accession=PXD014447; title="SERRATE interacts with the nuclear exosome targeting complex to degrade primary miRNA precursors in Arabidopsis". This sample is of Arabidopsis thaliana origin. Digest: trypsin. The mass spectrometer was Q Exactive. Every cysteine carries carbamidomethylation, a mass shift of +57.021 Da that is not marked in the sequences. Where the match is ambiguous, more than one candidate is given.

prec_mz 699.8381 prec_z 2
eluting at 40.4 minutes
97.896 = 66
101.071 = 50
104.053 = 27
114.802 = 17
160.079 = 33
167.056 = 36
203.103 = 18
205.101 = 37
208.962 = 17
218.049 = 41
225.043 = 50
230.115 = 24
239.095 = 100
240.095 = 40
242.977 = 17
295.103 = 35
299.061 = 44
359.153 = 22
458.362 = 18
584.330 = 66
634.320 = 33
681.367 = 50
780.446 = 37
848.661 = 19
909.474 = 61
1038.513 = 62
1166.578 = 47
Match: MTQEEVNTYRK [99%]
Modified residues: none | Monoisotopic mass: 1397.6609 Da | Intensity explained: 40% | Measured neutral mass: 1397.662 Da | Order taken from the database: N7-K11
Fragment matches:
97.896 = 66 n/a
101.071 = 50 immonium Q
104.053 = 27 immonium M
114.802 = 17 n/a
160.079 = 33 n/a
167.056 = 36 n/a
203.103 = 18 n/a
205.101 = 37 a2
208.962 = 17 n/a
218.049 = 41 n/a
225.043 = 50 n/a
230.115 = 24 n/a
239.095 = 100 n/a
240.095 = 40 n/a
242.977 = 17 n/a
295.103 = 35 n/a
299.061 = 44 n/a
359.153 = 22 int(TQE)
458.362 = 18 n/a
584.330 = 66 n/a
634.320 = 33 y10++
681.367 = 50 y5
780.446 = 37 y6
848.661 = 19 n/a
909.474 = 61 y7
1038.513 = 62 y8
1166.578 = 47 y9